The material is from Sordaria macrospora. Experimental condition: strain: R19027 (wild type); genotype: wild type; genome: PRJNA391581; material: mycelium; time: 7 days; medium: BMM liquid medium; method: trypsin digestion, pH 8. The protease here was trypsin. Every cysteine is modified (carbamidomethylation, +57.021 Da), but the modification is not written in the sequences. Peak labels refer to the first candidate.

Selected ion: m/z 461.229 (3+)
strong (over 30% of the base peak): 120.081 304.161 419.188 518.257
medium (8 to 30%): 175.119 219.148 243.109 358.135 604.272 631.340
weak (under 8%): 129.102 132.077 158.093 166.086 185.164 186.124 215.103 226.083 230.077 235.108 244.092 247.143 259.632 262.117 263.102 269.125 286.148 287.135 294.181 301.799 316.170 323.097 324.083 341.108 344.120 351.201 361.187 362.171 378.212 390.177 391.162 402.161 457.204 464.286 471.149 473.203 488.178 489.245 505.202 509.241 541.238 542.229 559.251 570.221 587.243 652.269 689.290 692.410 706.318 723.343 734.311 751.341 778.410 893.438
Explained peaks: 175.119 is y1 | 304.161 is y2 | 419.188 is y3 | 518.257 is y4 | 259.632 is y4²⁺ | 631.340 is y5 | 316.170 is y5²⁺ | 778.410 is y6 | 893.438 is y7 | 247.143 is b2 | 361.187 is b3 | 489.245 is b4 | 604.272 is b5 | 751.341 is b6 | 158.093 is y1-NH3 | 286.148 is y2-H2O | 287.135 is y2-NH3 | 402.161 is y3-NH3 | 587.243 is b5-NH3 | 734.311 is b6-NH3 | 219.148 is a2 | 723.343 is a6 | 215.103 is internal VD | 235.108 is internal DF-CO | 243.109 is internal NQ | 244.092 is internal QD | 262.117 is internal FN | 263.102 is internal DF | 358.135 is internal NQD | 390.177 is internal FNQ | 391.162 is internal QDF | 505.202 is internal FNQD | 120.081 is immonium F
Suggested sequence: VFNQDFIVDER
ID confidence: 99%
Could also be: none
Modified residues: none; Chemical formula: C62H92N16O20; Calculated mass: 1380.6674 Da; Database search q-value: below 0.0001; Source protein: Mitogen-activated protein kinase (mak1, A0A8S8ZXR9); Stretches of unproven order: V1-F2